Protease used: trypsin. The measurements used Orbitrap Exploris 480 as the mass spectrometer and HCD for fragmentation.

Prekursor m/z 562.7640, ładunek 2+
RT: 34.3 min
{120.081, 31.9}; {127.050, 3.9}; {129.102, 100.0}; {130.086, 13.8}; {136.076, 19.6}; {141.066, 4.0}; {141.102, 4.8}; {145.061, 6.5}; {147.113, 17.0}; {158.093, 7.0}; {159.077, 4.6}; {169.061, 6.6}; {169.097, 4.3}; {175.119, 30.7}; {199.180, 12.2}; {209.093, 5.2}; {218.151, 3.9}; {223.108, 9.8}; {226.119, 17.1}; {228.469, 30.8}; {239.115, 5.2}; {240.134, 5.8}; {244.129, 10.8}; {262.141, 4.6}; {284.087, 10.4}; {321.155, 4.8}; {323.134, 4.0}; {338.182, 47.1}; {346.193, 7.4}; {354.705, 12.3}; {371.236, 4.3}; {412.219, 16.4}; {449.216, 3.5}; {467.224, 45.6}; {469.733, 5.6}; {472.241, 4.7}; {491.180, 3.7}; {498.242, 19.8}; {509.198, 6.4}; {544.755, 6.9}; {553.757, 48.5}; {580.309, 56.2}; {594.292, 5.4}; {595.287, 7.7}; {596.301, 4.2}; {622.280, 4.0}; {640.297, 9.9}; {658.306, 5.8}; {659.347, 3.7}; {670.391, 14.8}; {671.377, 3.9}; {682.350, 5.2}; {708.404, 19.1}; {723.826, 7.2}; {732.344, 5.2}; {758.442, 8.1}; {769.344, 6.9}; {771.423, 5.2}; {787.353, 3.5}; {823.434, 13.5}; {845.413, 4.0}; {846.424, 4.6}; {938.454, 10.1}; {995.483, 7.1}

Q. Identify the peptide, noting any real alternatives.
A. EGDDKIEYR
Confidence: 99%
Not ruled out: -

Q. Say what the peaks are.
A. 136.076 (imm Y), 158.093 (y1-NH3), 159.077 (a2), 169.061 (b2-H2O), 175.119 (y1), 244.129 (int. DK), 284.087 (b3-H2O), 321.155 (y2-NH3), 338.182 (y2), 346.193 (y5-NH3^2+), 354.705 (y5^2+), 412.219 (y6^2+), 449.216 (y3-H2O), 467.224 (y3), 469.733 (y7^2+), 472.241 (int. DDKI), 498.242 (y8^2+), 553.757 (precursor-H2O^2+), 580.309 (y4), 640.297 (b6-H2O), 658.306 (b6), 708.404 (y5), 769.344 (b7-H2O), 787.353 (b7), 823.434 (y6), 938.454 (y7), 995.483 (y8)